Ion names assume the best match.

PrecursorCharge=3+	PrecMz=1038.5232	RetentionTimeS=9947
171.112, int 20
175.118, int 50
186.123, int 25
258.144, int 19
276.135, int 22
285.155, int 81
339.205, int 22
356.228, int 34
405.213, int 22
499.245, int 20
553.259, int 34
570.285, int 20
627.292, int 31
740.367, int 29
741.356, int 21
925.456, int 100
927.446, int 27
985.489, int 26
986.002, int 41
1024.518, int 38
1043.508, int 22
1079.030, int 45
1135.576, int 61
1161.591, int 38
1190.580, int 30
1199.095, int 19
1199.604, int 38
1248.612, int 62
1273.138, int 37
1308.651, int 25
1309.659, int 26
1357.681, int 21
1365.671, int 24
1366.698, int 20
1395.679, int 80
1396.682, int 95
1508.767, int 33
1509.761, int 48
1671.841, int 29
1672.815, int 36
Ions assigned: 925.46 is y8; 1396.68 is y12 M+1; 285.16 is b3; 1395.68 is y12; 1248.61 is y11; 175.12 is y1; 1509.76 is y13 M+1; 1199.60 is y21^2+ M+1; 1161.59 is y10; 1024.52 is y9; 553.26 is b6-NH3; 1508.77 is y13; 627.29 is y5; 1190.58 is y21-NH3^2+; 1671.84 is y14; 740.37 is y6; 985.49 is y17^2+; 1365.67 is y24^2+; 405.21 is internal LQY; 276.14 is internal FQ; 499.25 is b5; 171.11 is b2; 570.29 is b6; 1199.10 is y21^2+
Assignment: LGNVDAFQLADGLQYIFSHVGQLTGMYR (99%)
Formula: C141H213N37O41S; Precursor error: +1.2 ppm; Intensity explained: 67%; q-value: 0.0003; Observed mass: 3112.548 Da

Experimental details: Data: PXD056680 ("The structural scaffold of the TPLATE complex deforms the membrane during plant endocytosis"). Sampled organism(s): Arabidopsis thaliana. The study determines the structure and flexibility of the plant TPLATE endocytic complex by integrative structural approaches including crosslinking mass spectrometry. Proteins were subjected to digestion with trypsin.